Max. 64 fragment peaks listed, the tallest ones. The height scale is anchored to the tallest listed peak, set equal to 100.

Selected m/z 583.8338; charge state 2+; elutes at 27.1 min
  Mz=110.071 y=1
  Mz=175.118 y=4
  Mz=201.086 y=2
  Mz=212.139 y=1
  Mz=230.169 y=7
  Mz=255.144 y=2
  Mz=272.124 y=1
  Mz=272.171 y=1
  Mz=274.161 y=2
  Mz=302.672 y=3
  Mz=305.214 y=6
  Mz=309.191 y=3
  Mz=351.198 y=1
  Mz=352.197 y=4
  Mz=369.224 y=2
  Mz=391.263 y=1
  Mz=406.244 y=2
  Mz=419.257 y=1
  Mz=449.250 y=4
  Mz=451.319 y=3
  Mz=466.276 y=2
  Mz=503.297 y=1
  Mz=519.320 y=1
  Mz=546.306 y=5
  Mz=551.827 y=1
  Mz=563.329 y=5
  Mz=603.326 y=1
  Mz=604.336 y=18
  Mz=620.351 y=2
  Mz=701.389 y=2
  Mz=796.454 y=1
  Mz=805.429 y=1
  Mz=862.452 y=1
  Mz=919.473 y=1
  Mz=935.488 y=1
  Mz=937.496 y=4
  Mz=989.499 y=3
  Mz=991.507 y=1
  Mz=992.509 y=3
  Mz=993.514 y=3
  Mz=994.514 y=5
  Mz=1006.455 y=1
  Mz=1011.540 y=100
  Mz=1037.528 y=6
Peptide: [+304.2071]-GGQGPPPPR
Est. probability: 0.99
Modifications: a TMTpro tag on the N-terminus
Formula: C45[13C]7H84N14[15N]2O14
Precursor mass error: +0.2 ppm
Share of listed intensity explained: 28%
From protein: Protein PRRC2A (Prrc2a, Q7TSC1)
Protein positions: 908-916
Taxon: Mus musculus
Precursor neutral mass: 1165.653 Da
Annotated peaks: b4 = 604.34, cleaved tag = 305.21, y5 = 563.33, y5-17 = 546.31, y1 = 175.12, y4-17 = 449.25, y3-17 = 352.20, y6 = 620.35, b5 = 701.39, y4 = 466.28, y2-17 = 255.14, y3 = 369.22, b2 = 419.26, a2 = 391.26, a3 = 519.32, y2 = 272.17, y6-17 = 603.33, y8 = 805.43

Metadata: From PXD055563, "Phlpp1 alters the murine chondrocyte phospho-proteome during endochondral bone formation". Source organism: Mus musculus. Recorded for this sample: material: chondrocytes; extract: total protein (unenriched); fraction: 06. Cleavage enzyme: trypsin. Instrument = Orbitrap Fusion Lumos.